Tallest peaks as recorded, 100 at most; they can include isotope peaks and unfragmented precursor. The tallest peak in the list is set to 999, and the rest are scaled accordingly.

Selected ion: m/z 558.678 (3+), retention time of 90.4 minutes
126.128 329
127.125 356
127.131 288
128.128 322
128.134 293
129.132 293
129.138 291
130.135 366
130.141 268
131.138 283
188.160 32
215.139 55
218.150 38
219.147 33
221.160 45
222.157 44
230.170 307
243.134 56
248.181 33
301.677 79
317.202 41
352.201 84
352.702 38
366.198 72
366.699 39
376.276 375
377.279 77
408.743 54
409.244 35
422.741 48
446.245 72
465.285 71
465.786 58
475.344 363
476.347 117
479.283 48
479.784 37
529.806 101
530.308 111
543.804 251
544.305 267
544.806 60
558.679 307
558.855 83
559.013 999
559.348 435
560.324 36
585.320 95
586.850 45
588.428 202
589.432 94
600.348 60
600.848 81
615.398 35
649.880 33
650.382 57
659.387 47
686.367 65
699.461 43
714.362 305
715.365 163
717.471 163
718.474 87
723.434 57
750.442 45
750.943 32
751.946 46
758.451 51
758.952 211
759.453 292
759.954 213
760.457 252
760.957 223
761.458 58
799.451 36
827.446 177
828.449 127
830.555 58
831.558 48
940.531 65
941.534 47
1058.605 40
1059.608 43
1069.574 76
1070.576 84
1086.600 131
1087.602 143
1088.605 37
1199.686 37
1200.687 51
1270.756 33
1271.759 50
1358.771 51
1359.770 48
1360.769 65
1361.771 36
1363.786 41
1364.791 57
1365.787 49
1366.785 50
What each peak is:
- y1+, 376.276
- y2+, 475.344
- y3+, 588.428
- y4+, 717.471
- y5+, 830.555
- b1+, 317.202
- b2+, 446.245
- b3++, 301.677
- b4++, 366.198
- b5++, 422.741
- b6++, 479.283
- b7+, 1086.600
- b7++, 543.804
- b8+, 1199.686
- b8++, 600.348
- b9++, 649.880
- y4-H2O+, 699.461
- b3-NH3+, 585.320
- b4-NH3+, 714.362
- b5-NH3+, 827.446
- b6-NH3+, 940.531
- b7-NH3+, 1069.574
- a7+, 1058.605
- p+++, 558.679
- internal EL-CO, 215.139
- internal EL, 243.134
- whole tag, 230.170
- tag reporter, 126.128
- tag reporter, 127.125
- tag reporter, 127.131
- tag reporter, 128.128
- tag reporter, 128.134
- tag reporter, 129.132
- tag reporter, 129.138
- tag reporter, 130.135
- tag reporter, 130.141
- tag reporter, 131.138
- b4++ 13C, 366.699
- y1+ 13C, 377.279
- y2+ 13C, 476.347
- b6++ 13C, 479.784
- b7++ 13C, 544.305
- b7++ 13C2, 544.806
- y3+ 13C, 589.432
- b8++ 13C, 600.848
- b4-NH3+ 13C, 715.365
- y4+ 13C, 718.474
- b5-NH3+ 13C, 828.449
- y5+ 13C, 831.558
- b6-NH3+ 13C, 941.534
- a7+ 13C, 1059.608
- b7-NH3+ 13C, 1070.576
- b7+ 13C, 1087.602
- b7+ 13C2, 1088.605
- b8+ 13C, 1200.687
Top hit: (+229.16)-SERELLEIVK(+229.16)
P(correct): 99%
Mods: a TMT 6/10/11-plex tag on the N-terminus and a TMT 6/10/11-plex tag on K10
Share of listed intensity explained: 64%
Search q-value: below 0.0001
From protein: S-adenosylmethionine synthase isoform type-2 (Mat2a, Q3THS6)

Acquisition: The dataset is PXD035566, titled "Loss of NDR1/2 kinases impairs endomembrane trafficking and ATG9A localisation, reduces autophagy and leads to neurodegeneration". Sample: Mus musculus. The study asks how loss of the kinases NDR1 and NDR2 in neurons affects brain proteostasis, endocytosis and autophagy. Hippocampi from five neuron-specific Ndr1/2 double knockout mice and five control littermates at postnatal day 20 were TMT 10-plex labelled and analysed for total proteome and phosphoproteome. Only two runs are deposited: one high-pH fraction of the total proteome acquired with two fragmentation methods. Recorded for this sample: strain: C57BL/6J background; material: hippocampus; time: postnatal day 20; extract: total proteome (phospho-enrichment flow-through), high-pH reversed-phase fraction; tmt mix: 5 control and 5 Ndr1/2 double knockout hippocampi; fraction: high-pH fraction 4. Peptides were generated by digestion with trypsin. Tandem mass spectra were obtained on Orbitrap Eclipse by means of HCD fragmentation.